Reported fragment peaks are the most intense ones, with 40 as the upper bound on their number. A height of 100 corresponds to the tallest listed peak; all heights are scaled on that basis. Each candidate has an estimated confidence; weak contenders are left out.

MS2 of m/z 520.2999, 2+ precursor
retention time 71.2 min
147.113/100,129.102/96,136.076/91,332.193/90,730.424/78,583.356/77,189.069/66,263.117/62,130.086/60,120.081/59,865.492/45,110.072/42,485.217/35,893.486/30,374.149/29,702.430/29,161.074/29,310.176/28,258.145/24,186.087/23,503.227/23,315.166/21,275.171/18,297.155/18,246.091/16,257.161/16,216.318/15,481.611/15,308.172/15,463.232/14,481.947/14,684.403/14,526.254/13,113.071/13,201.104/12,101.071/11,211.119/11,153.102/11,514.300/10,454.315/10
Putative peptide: ARLIEFYK
Match confidence: secure, 98%
Modified residues: none | Mass error: -0.9 ppm | Intensity explained: 52% | Cleavages seen: 4 of 7 | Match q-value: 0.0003 | Source protein: NADH dehydrogenase [ubiquinone] flavoprotein 1, mitochondrial (Ndufv1, Q91YT0) | Species: Mus musculus | Neutral mass: 1038.585 Da | Peptide ends: one end was not made by the enzyme | Order taken from the database: A1-I4
Peak identities: 120.081: F immonium, 129.102: y(1)-H2O+, 130.086: y(1)-NH3+, 136.076: Y immonium, 147.113: y(1)+, 211.119: b(2)-NH3+, 310.176: y(2)+, 454.315: b(4)+, 583.356: b(5)+, 702.430: a(6)+, 730.424: b(6)+, 865.492: a(7)+, 893.486: b(7)+

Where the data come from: Origin (species): Mus musculus. Sample conditions: strain: C57BL/10J; extract: SDS lysate, MED FASP LysC and trypsin digest. Peptides were produced with trypsin as the protease. Instrument = Q Exactive HF; fragmentation = HCD.